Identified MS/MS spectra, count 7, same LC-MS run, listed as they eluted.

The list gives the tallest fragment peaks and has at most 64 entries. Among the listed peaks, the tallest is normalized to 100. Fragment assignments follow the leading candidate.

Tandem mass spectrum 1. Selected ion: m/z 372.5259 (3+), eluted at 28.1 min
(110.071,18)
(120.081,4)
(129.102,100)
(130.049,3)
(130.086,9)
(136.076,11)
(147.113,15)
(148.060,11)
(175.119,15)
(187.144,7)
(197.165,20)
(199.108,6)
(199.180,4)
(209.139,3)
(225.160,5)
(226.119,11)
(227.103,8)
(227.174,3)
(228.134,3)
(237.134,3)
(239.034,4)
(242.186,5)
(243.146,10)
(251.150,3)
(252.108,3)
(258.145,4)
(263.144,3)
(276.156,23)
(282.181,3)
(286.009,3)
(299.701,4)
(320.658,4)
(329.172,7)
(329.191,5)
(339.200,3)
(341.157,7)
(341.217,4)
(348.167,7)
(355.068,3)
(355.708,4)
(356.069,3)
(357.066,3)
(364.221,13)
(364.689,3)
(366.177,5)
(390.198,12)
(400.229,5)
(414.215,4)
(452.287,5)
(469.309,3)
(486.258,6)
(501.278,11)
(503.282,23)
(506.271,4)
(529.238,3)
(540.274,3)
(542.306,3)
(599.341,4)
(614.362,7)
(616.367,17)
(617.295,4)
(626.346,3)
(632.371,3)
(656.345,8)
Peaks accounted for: 175.119 is y(1); 656.345 is y(5); 276.156 is y(4)-H2O 2+; 529.238 is b(5)-H2O; 110.071 is H immonium
Likeliest peptide: MNTISEHKR, probable
Chemical formula: C45H78N16O15S
Cleavages seen: 2 of 8

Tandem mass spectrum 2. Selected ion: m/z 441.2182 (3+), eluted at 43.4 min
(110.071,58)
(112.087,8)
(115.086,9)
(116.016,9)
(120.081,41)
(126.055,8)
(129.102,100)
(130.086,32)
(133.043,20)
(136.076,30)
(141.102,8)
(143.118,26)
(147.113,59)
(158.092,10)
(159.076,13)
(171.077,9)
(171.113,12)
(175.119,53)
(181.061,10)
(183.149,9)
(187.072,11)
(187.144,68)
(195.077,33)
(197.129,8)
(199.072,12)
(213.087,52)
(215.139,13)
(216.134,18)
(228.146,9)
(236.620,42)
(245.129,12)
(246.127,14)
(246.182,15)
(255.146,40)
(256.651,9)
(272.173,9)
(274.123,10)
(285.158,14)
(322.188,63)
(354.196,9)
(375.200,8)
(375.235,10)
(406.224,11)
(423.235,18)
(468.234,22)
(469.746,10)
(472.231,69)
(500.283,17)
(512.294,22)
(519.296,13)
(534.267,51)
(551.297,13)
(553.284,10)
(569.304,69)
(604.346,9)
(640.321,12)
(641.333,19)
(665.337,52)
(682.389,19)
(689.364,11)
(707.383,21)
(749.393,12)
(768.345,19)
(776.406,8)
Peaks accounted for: 175.119 is y(1); 322.188 is y(2); 534.267 is y(4); 749.393 is y(6); 375.200 is y(6) 2+; 468.234 is y(8) 2+; 553.284 is y(10) 2+; 158.092 is y(1)-NH3; 199.072 is b(2)-H2O; 112.087 is R-NH3 immonium; 120.081 is F immonium
Likeliest peptide: ESGLGESKPDFR, confident
Chemical formula: C56H88N16O21
Cleavages seen: 6 of 11
Likely co-fragmented peptide: RAPM[+15.9949]PALPPAER, charge 3, m/z 441.24; its peaks: 228.146 is b(2); 472.231 is b(4); 569.304 is y(5); 640.321 is b(6); 682.389 is y(6)

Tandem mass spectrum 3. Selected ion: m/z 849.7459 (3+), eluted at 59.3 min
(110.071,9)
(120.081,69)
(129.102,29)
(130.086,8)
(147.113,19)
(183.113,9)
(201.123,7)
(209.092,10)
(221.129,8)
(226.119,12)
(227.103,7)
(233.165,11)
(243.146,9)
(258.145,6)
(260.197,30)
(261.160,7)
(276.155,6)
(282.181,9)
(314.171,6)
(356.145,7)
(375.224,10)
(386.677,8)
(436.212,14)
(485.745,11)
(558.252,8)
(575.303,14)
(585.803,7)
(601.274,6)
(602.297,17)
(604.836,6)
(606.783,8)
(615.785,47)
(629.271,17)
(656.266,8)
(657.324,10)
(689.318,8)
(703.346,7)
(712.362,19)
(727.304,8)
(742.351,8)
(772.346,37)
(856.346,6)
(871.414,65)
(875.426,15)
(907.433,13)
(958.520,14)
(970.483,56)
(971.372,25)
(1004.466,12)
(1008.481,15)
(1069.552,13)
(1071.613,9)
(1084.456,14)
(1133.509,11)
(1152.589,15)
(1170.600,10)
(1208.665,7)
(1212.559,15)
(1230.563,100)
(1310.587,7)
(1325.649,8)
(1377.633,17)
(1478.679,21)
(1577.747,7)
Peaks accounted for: 147.113 is y(1); 260.197 is y(2); 375.224 is y(3); 575.303 is y(5); 712.362 is y(6); 875.426 is y(7); 1004.466 is y(8); 1133.509 is y(9); 1230.563 is y(10); 615.785 is y(10) 2+; 1377.633 is y(11); 689.318 is y(11) 2+; 1478.679 is y(12); 1577.747 is y(13); 243.146 is b(2); 558.252 is b(5); 657.324 is b(6); 772.346 is b(7); 386.677 is b(7) 2+; 871.414 is b(8); 436.212 is b(8) 2+; 970.483 is b(9); 485.745 is b(9) 2+; 1069.552 is b(10); 1170.600 is b(11); 585.803 is b(11) 2+; 129.102 is y(1)-H2O; 130.086 is y(1)-NH3; 1212.559 is y(10)-H2O; 606.783 is y(10)-H2O 2+; 226.119 is b(2)-NH3; 1152.589 is b(11)-H2O; 183.113 is VT-H2O internal; 201.123 is VT internal; 209.092 is PE-H2O internal; 227.103 is PE internal; 314.171 is VDV internal; 356.145 is PEE internal; 656.266 is PEEYH internal; 727.304 is PEEYHA internal; 110.071 is H immonium; 120.081 is F immonium
Likeliest peptide: NKGEEVDVVVTFPEEYHAEDLK, confident
Chemical formula: C113H171N27O40
Cleavages seen: 17 of 21

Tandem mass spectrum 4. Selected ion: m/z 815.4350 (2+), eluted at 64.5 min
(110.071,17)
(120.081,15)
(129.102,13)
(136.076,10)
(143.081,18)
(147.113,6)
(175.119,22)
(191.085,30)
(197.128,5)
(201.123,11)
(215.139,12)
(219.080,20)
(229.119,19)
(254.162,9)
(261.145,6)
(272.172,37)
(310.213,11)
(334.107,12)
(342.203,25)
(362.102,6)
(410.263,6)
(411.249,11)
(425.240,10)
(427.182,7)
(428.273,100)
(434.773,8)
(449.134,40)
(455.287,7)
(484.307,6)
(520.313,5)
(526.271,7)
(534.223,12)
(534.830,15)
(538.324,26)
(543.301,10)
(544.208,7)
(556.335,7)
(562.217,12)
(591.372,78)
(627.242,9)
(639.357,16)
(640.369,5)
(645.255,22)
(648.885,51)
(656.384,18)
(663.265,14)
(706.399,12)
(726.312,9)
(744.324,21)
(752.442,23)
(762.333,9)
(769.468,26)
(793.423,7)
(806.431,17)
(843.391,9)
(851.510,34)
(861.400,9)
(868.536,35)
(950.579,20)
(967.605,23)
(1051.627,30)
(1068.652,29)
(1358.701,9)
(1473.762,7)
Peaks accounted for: 175.119 is y(1); 272.172 is y(2); 428.273 is y(3); 543.301 is y(4); 656.384 is y(5); 769.468 is y(6); 868.536 is y(7); 434.773 is y(7) 2+; 967.605 is y(8); 484.307 is y(8) 2+; 1068.652 is y(9); 534.830 is y(9) 2+; 591.372 is y(10) 2+; 648.885 is y(11) 2+; 706.399 is y(12) 2+; 219.080 is b(2); 334.107 is b(3); 449.134 is b(4); 562.217 is b(5); 663.265 is b(6); 762.333 is b(7); 861.400 is b(8); 1358.701 is b(12); 254.162 is y(2)-H2O; 410.263 is y(3)-H2O; 411.249 is y(3)-NH3; 526.271 is y(4)-NH3; 639.357 is y(5)-NH3; 752.442 is y(6)-NH3; 851.510 is y(7)-NH3; 950.579 is y(8)-NH3; 1051.627 is y(9)-NH3; 640.369 is y(11)-NH3 2+; 544.208 is b(5)-H2O; 645.255 is b(6)-H2O; 744.324 is b(7)-H2O; 843.391 is b(8)-H2O; 191.085 is a(2); 534.223 is a(5); 806.431 is precursor-H2O 2+; 197.128 is LT-H2O internal; 201.123 is TV internal; 215.139 is LT internal; 229.119 is DL internal; 342.203 is ILD internal; 362.102 is MDD internal
Likeliest peptide: SMDDLTVVILDRPR, confident
Chemical formula: C69H120N20O23S
Cleavages seen: 12 of 13

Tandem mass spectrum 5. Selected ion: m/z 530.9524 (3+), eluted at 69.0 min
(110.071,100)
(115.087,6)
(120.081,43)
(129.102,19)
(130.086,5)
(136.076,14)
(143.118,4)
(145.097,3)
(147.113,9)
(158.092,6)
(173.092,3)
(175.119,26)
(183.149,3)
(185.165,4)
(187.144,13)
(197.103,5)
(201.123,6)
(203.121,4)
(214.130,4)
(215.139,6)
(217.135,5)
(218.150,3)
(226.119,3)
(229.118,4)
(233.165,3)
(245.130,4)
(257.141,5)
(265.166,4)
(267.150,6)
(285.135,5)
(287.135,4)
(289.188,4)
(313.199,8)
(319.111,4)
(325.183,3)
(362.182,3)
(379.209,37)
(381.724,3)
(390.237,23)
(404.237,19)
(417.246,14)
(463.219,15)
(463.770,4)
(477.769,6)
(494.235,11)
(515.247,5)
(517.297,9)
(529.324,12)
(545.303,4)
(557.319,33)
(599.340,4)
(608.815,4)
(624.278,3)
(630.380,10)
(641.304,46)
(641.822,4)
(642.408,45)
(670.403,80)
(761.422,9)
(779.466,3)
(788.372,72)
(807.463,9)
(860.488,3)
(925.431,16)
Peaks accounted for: 147.113 is y(1); 218.150 is y(2); 289.188 is y(3); 145.097 is y(3) 2+; 517.297 is y(5); 630.380 is y(6); 761.422 is y(7); 860.488 is y(8); 215.139 is b(2); 129.102 is y(1)-H2O; 130.086 is y(1)-NH3; 201.123 is y(2)-NH3; 187.144 is a(2)
Likeliest peptide: TLTAADSAVMLIDAAK, probable
Chemical formula: C68H119N17O24S
Cleavages seen: 8 of 15

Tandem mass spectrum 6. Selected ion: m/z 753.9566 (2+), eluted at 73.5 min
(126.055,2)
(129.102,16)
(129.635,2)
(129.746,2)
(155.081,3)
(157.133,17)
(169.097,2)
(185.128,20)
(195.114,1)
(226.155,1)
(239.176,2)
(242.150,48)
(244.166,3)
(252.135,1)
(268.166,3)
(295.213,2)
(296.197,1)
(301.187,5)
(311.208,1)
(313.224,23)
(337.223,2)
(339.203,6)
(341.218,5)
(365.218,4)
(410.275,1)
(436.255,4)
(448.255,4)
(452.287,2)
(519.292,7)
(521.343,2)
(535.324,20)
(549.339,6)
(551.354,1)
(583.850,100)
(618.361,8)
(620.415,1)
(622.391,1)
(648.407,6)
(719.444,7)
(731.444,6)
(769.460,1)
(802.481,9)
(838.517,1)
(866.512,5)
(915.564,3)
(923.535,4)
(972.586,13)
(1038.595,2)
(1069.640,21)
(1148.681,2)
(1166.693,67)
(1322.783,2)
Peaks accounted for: 244.166 is y(2); 301.187 is y(3); 448.255 is y(4); 519.292 is y(5); 618.361 is y(6); 731.444 is y(7); 802.481 is y(8); 915.564 is y(9); 972.586 is y(10); 1069.640 is y(11); 1166.693 is y(12); 583.850 is y(12) 2+; 1322.783 is y(14); 185.128 is b(2); 242.150 is b(3); 341.218 is b(4); 535.324 is b(6); 129.102 is y(1)-H2O; 226.155 is y(2)-H2O; 157.133 is a(2); 313.224 is a(4); 155.081 is PG internal; 195.114 is PP internal; 252.135 is PPG internal; 268.166 is PGL internal; 339.203 is PGLA internal; 365.218 is PPGL internal; 436.255 is PPGLA internal; 452.287 is PGLAI internal; 549.339 is PPGLAI internal; 551.354 is PGLAIV internal
Likeliest peptide: AIGVPPGLAIVAFGPK, confident
Chemical formula: C73H119N17O17
Cleavages seen: 13 of 15
Protein match: Aminotransferase class V-fold PLP-dependent enzyme (GQ588_14475, A0A857DK66)

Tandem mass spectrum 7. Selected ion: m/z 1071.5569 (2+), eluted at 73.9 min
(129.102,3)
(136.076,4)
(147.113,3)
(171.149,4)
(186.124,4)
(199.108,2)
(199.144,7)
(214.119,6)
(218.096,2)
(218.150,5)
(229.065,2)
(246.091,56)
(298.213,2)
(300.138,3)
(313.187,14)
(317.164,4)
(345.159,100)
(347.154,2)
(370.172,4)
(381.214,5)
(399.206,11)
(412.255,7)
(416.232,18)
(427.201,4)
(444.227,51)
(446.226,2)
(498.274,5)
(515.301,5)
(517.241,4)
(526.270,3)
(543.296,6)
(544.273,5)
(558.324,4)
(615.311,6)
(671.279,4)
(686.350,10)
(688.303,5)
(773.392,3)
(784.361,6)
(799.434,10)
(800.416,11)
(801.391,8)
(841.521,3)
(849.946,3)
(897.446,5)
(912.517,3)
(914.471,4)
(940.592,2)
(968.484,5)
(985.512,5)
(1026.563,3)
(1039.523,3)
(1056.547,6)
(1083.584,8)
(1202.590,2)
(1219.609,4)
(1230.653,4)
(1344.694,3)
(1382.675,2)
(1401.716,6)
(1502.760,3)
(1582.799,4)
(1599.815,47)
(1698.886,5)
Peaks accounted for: 147.113 is y(1); 218.150 is y(2); 381.214 is y(3); 544.273 is y(4); 615.311 is y(5); 686.350 is y(6); 799.434 is y(7); 912.517 is y(8); 1026.563 is y(9); 1083.584 is y(10); 1230.653 is y(11); 1344.694 is y(12); 1401.716 is y(13); 1502.760 is y(14); 1599.815 is y(15); 800.416 is y(15) 2+; 1698.886 is y(16); 849.946 is y(16) 2+; 246.091 is b(2); 345.159 is b(3); 444.227 is b(4); 543.296 is b(5); 129.102 is y(1)-H2O; 1582.799 is y(15)-NH3; 229.065 is b(2)-NH3; 427.201 is b(4)-NH3; 526.270 is b(5)-NH3; 218.096 is a(2); 317.164 is a(3); 416.232 is a(4); 515.301 is a(5); 171.149 is VV-CO internal; 186.124 is NV-CO internal; 199.108 is PT internal; 199.144 is VV internal; 214.119 is NV internal; 298.213 is VVV internal; 313.187 is NVV internal; 370.172 is PTGN internal; 412.255 is NVVV internal; 517.241 is PTGNF internal; 136.076 is Y immonium
Likeliest peptide: MNVVVPTGNFGNILAAYYAK, confident
Chemical formula: C99H152N24O27S
Cleavages seen: 18 of 19

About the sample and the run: enzyme=trypsin. MS/MS on Orbitrap Exploris 480, fragmentation by HCD.